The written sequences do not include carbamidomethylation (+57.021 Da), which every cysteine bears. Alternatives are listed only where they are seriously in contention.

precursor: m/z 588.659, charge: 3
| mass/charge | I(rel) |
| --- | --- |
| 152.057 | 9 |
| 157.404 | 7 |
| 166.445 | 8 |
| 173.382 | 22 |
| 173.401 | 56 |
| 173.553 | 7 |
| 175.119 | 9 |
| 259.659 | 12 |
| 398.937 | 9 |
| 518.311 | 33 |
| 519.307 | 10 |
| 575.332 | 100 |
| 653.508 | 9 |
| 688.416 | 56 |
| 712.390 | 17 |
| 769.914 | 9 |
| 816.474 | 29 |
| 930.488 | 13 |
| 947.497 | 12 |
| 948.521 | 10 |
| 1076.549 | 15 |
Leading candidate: LPKPFYAMQLGPVFR
Chance of being right: 90%
Modified residues: none | Molecular formula: C86H130N20O18S | Share of listed intensity explained: 56% | Cleavages seen: 5 of 14 | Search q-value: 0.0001 | Protein match: Histidine--tRNA ligase (hisS, A0A0D8FTV4) | Stretches of unproven order: L1-M8, P12-F14
Peak assignments:
175.12: y1
518.31: y4
259.66: y4++
575.33: y5
688.42: y6
816.47: y7
930.49: b8-H2O

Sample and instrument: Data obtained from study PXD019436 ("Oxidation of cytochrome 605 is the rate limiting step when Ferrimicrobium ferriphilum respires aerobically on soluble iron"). Biological source: Ferrimicrobium acidiphilum DSM 19497. Sample conditions: run type: fraction series; strain: DSM 19497; material: cells; fraction: basic reverse phase fraction 08. Enzyme: trypsin. Instrument: Orbitrap Fusion (fragmentation by HCD).